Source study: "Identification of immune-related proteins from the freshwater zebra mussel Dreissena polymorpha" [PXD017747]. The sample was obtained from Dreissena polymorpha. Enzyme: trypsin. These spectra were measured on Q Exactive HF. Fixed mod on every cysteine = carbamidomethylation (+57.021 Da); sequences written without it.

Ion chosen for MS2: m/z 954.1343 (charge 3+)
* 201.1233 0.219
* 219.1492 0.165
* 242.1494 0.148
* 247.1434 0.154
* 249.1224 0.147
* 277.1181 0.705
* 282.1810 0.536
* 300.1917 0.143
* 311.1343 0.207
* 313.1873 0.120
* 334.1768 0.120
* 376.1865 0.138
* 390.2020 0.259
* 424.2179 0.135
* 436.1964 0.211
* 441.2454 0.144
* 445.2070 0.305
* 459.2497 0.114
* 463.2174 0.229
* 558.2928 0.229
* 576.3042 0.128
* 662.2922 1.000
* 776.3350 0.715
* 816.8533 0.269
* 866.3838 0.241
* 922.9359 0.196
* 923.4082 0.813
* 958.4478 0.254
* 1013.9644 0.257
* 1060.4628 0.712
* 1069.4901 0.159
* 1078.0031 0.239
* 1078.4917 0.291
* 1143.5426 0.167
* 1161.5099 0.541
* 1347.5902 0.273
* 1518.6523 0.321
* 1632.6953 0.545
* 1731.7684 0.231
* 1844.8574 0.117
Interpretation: ISVFELQQALVNGNWTHFNPETCR
How sure: 99%
Calculated monoisotopic mass: 2859.3762 Da; Error: +1.7 ppm; Intensity explained: 86%; Bond coverage: 15 of 23; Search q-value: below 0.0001; Source protein: EF-hand domain-containing protein (DPMN_069916, A0A9D4BVA5); Observed mass: 2859.381 Da; Order not fixed by the main ion series: I1-S2, F4-E5, L6-Q8, G13-N14, P20-E21, T22-R24
Assigned peaks:
m/z 201.1233: b2
m/z 219.1492: internal-VF-CO
m/z 242.1494: internal-LQ
m/z 247.1434: internal-VF
m/z 249.1224: internal-FE-CO
m/z 277.1181: internal-FE
m/z 282.1810: b3-H2O
m/z 300.1917: b3
m/z 313.1873: internal-QAL
m/z 334.1768: internal-SVF
m/z 376.1865: internal-VFE
m/z 390.2020: internal-FEL
m/z 436.1964: y3
m/z 441.2454: internal-LQQA
m/z 463.2174: internal-SVFE
m/z 558.2928: b5-H2O
m/z 576.3042: b5
m/z 662.2922: y5
m/z 776.3350: y6
m/z 816.8533: y13++
m/z 866.3838: y14++
m/z 922.9359: y15++
m/z 923.4082: y7
m/z 958.4478: y16++
m/z 1013.9644: y17-NH3++
m/z 1060.4628: y8
m/z 1161.5099: y9
m/z 1347.5902: y10
m/z 1518.6523: y12
m/z 1632.6953: y13
m/z 1731.7684: y14
m/z 1844.8574: y15